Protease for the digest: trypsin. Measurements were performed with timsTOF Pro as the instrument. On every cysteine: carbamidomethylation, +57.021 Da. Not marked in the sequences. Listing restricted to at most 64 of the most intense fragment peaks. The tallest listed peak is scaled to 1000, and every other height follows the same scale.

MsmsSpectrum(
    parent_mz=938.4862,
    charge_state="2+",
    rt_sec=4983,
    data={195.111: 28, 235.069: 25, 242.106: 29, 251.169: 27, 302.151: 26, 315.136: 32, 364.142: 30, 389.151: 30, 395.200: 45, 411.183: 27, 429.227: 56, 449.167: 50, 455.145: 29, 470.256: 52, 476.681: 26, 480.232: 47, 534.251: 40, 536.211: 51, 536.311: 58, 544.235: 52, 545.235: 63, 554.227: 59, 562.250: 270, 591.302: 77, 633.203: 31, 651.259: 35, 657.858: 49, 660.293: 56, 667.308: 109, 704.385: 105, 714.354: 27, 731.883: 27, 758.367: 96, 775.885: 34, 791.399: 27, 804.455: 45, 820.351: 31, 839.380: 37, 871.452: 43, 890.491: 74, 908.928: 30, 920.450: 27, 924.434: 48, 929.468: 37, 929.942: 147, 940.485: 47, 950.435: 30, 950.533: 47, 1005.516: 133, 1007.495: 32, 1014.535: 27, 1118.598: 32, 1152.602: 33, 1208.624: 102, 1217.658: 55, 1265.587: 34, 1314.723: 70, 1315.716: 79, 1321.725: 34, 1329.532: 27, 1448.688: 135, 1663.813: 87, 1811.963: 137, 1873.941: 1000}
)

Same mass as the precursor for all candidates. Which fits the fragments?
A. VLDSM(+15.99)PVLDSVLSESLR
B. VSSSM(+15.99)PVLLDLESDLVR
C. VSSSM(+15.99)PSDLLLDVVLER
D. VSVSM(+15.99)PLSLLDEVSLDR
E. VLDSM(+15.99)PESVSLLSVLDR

Choice A, VLDSM(+15.99)PVLDSVLSESLR.

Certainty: 99%
Identified fragments:
* 534.251 = a5
* 544.235 = b5-H2O
* 562.250 = b5
* 591.302 = y5
* 657.858 = y12^2
* 704.385 = y6
* 758.367 = b7
* 871.452 = b8
* 890.491 = y8
* 929.468 = precursor-H2O^2
* 1005.516 = y9
* 1118.598 = y10
* 1217.658 = y11
* 1314.723 = y12
* 1315.716 = y12+i
* 1663.813 = y15